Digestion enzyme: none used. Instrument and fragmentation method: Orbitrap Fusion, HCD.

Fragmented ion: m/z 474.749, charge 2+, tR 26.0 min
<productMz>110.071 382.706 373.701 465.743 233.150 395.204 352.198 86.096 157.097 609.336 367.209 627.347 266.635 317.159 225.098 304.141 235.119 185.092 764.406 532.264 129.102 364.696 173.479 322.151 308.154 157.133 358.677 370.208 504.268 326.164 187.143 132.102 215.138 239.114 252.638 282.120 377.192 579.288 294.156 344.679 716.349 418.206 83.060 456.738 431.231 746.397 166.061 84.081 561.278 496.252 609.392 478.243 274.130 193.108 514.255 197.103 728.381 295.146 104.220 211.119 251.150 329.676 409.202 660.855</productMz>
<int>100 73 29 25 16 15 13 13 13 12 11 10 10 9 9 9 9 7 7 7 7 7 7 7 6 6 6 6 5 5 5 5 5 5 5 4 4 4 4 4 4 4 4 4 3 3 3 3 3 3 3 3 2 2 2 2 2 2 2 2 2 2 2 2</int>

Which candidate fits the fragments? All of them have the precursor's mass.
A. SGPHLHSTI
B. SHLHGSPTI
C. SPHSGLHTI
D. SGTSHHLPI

SPHSGLHTI, labeled C. The b and y ion matches total 6 for A, 9 for B, 13 for C and 4 for D.

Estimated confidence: 99%
Annotation: 132.10 = y1+, 233.15 = y2+, 370.21 = y3+, 627.35 = y6+, 764.41 = y7+, 382.71 = y7++, 431.23 = y8++, 185.09 = b2+, 322.15 = b3+, 579.29 = b6+, 716.35 = b7+, 358.68 = b7++, 409.20 = b8++, 215.14 = y2-H2O+, 352.20 = y3-H2O+, 609.34 = y6-H2O+, 746.40 = y7-H2O+, 373.70 = y7-H2O++, 304.14 = b3-H2O+, 561.28 = b6-H2O+, 157.10 = a2+, 294.16 = a3+, 465.74 = p-H2O++, 197.10 = HS-CO internal, 211.12 = HT-CO internal, 225.10 = HS internal, 235.12 = PH internal, 239.11 = HT internal, 251.15 = LH internal, 282.12 = HSG internal, 395.20 = HSGL internal, 86.10 = immonium L/I, 110.07 = immonium H